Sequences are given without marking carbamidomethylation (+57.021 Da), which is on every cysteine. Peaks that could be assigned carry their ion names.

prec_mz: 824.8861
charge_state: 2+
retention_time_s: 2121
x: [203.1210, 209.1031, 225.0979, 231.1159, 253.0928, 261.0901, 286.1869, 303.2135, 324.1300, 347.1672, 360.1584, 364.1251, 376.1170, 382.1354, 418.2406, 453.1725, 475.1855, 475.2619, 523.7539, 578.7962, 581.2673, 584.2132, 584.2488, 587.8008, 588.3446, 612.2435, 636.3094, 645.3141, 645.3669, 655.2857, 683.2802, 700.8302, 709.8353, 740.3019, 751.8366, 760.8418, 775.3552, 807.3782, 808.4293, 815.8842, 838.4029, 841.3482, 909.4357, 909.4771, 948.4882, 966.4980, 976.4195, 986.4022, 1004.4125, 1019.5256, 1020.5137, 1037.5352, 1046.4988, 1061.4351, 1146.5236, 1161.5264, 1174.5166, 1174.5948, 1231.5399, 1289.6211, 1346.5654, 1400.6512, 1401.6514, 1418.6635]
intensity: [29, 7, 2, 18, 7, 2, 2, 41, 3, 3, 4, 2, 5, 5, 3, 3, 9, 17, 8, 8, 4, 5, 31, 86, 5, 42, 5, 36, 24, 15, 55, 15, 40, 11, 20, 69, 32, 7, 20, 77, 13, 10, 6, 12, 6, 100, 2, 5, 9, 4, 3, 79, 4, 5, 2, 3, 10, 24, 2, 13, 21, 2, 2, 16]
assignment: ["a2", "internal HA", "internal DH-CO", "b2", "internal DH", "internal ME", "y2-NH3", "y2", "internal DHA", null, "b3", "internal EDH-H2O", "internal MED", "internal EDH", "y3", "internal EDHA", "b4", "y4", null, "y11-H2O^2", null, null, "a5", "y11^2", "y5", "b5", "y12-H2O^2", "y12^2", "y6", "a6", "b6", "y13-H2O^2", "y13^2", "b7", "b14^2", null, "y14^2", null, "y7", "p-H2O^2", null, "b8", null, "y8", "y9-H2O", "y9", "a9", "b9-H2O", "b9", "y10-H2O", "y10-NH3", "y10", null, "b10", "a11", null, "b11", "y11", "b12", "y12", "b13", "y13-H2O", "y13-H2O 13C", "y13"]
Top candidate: VMEDHAGTYGLGDRK
Conf.: 99%
PTMs: none; Molecular formula: C69H109N21O24S; Mass error: -6.0 ppm; Share of listed intensity explained: 89%; Bonds covered: 14 of 14; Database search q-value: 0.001; From protein: Microtubule-associated protein tau (MAPT, P10636); Organism: Homo sapiens; Peptide ends: one end was not made by the enzyme; Order taken from the database: none

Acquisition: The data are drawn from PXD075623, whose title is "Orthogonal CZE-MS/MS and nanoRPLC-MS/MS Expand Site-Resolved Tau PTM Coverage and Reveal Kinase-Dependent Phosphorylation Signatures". Organism(s): Homo sapiens. Recombinant human tau isoforms (2N4R, 1N4R, 0N3R) were phosphorylated in vitro by different kinases (GSK3β, TTBK1, DYRK1A, CDK) or left untreated, to map kinase-specific phosphorylation, acetylation and methylation sites. Digests were analyzed by both CZE-MS/MS and nanoRPLC-MS/MS in technical triplicates, and site lists were compiled across platforms. FASP digestion: DTT reduction, iodoacetamide alkylation, overnight trypsin; CZE-MS/MS or nanoRPLC (C18, 70 min gradient) coupled to Orbitrap Exploris 480, DDA; search with variable phosphorylation, ptmRS localization. Sample conditions: material: recombinant tau protein; treatment: GSK3β in vitro phosphorylation; tau isoform: 2N4R. The protein sample was treated with trypsin for digestion. The peptide ions were fragmented by HCD; the mass spectrometer was Orbitrap Exploris 480.